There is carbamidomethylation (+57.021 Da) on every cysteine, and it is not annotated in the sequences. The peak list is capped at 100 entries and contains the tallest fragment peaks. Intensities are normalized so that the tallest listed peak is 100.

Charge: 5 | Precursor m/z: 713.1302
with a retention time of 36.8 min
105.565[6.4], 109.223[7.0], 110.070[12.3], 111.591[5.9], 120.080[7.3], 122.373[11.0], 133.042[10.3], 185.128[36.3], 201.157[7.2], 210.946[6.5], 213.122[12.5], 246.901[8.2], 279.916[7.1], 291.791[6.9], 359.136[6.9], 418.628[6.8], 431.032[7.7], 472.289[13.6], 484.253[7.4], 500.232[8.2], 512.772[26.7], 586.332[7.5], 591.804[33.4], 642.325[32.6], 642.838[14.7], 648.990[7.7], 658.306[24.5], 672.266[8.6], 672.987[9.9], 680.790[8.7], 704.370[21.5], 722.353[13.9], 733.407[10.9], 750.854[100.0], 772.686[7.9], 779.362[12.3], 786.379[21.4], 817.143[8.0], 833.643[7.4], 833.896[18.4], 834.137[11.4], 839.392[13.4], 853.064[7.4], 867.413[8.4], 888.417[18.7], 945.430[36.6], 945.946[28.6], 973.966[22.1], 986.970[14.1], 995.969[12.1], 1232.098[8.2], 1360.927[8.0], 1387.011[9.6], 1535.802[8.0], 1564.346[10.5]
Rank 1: (+42.01)-GLTEGLHGFHVHEFGDNTAGCTSAGPHFNPLSR (confidence 90%)
PTMs: acetylation on the N-terminus
Monoisotopic mass: 3560.6280 Da
Cleavages seen: 14 of 32
Source protein: Superoxide dismutase [Cu-Zn] (SOD1, P00441)
Protein positions: 38-70
Neutral mass: 3560.615 Da
Residues whose order the peaks leave open: G1-L2, T3-G5, L6-D16, S23-A24, P26-H27, P30-R33
Peaks accounted for: {"110.07": "Imm-H", "120.08": "Imm-F", "133.04": "Imm-C(cam)", "185.13": "a2", "213.12": "b2", "472.29": "y4", "484.25": "y8²⁺", "500.23": "b5", "512.77": "y9²⁺", "586.33": "y5", "591.80": "y11²⁺", "642.33": "y12²⁺", "722.35": "y13²⁺", "733.41": "y6", "750.85": "y14²⁺", "786.38": "y15²⁺", "888.42": "b16²⁺", "945.43": "b17²⁺", "995.97": "b18²⁺"}

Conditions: Taxonomy: Homo sapiens. Digest: trypsin. Fragmentation = HCD.